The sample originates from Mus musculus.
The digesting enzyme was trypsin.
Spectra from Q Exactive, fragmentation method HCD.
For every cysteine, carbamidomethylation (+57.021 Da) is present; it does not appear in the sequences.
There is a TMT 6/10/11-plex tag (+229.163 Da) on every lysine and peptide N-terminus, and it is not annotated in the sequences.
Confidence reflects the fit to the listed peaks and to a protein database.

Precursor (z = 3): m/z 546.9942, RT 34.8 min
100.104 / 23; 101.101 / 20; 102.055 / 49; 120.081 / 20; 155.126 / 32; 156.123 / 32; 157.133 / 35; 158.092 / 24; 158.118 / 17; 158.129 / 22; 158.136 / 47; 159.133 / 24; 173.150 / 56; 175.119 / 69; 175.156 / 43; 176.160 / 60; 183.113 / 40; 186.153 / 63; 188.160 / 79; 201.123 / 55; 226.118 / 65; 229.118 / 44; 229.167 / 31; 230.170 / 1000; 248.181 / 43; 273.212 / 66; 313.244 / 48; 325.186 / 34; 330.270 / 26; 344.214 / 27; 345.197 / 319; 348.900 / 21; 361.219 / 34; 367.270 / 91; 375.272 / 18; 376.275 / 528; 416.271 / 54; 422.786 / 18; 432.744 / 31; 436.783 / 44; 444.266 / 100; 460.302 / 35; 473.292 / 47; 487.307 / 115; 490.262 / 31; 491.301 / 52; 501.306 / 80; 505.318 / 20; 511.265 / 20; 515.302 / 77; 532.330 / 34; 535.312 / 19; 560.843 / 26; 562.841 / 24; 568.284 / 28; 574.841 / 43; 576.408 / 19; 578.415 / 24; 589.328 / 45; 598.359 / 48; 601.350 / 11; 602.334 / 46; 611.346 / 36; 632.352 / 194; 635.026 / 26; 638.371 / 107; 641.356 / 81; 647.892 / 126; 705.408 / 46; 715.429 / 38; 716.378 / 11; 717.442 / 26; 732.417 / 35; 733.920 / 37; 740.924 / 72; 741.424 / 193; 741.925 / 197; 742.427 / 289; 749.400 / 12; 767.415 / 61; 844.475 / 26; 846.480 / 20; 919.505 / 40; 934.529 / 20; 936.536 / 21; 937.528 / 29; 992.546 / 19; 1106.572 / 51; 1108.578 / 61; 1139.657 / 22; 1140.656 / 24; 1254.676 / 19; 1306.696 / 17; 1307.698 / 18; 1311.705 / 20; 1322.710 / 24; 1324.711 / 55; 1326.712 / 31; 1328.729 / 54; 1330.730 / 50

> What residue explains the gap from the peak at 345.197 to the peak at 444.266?
The peaks are 99.069 apart, matching valine (V) with residue mass 99.068.

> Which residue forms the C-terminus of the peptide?
K = lysine.

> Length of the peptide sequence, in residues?
8 residues long.

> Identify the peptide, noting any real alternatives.
DVAKEFDK
How sure: 99%
Alternative assignments: none in contention

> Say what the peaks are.
E immonium 102.055, F immonium 120.081, cleaved tag 230.170, b1 345.197, y1 376.275, a2 416.271, b4(2+) 436.783, b2 444.266, y2-H2O 473.292, a3 487.307, y2 491.301, b5(2+) 501.306, b3 515.302, y5(2+) 562.841, b6(2+) 574.841, y6(2+) 598.359, b7(2+) 632.352, y3 638.371, y7(2+) 647.892, y4-H2O 749.400, y4 767.415

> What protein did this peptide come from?
Reticulocalbin-3 (Rcn3, Q8BH97), residues 63 to 70.

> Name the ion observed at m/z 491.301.
mz=491.301; ion=y2; description=the last 2 residues (DK), charge 1+

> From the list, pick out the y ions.
y1, y2, y3, y4, y5, y6 and y7.